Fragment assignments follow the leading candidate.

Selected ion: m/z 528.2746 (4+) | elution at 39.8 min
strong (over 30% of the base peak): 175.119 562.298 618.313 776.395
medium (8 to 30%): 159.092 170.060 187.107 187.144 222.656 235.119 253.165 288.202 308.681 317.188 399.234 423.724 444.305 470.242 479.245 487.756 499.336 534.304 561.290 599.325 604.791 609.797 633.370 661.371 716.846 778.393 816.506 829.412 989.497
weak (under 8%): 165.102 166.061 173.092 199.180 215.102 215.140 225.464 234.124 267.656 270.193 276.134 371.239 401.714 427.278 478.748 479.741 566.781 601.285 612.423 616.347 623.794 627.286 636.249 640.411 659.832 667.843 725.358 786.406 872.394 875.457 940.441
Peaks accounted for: 175.119 = y1 +R, 444.305 = y3 +LR, 222.656 = y3^2+, 616.347 = y5 +GD, 308.681 = y5^2+, 423.724 = y7^2+ +TE, 487.756 = y8^2+ +Q, 561.290 = y9^2+ +F, 618.313 = y10^2+ +N, 667.843 = y11^2+ +V, 725.358 = y12^2+ +D, 270.193 = b2 +IR, 399.234 = b3 +E, 562.298 = b4 +Y, 661.371 = b5 +V, 776.395 = b6 +D, 875.457 = b7 +V, 989.497 = b8 +N, 427.278 = y3-17, 599.325 = y5-17, 829.412 = y7-17, 478.748 = y8-18^2+, 479.245 = y8-17^2+, 609.797 = y10-17^2+, 716.846 = y12-17^2+, 253.165 = b2-17, 371.239 = a3, 534.304 = a4, 633.370 = a5, 187.107 = internal VD-28, 215.102 = internal VD, 276.134 = internal FQ
Best candidate: IREYVDVNFQTEGDLRR
Probability correct: 99%
Formula: C91H144N28O30
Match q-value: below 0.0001
Taxon: Streptomyces peucetius
Residues the ladder does not order: I1-R2, T11-E12, G13-D14, L15-R16

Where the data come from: The sample material stems from Streptomyces peucetius subsp. caesius. The sample was digested using trypsin. Measured on Q Exactive HF (HCD).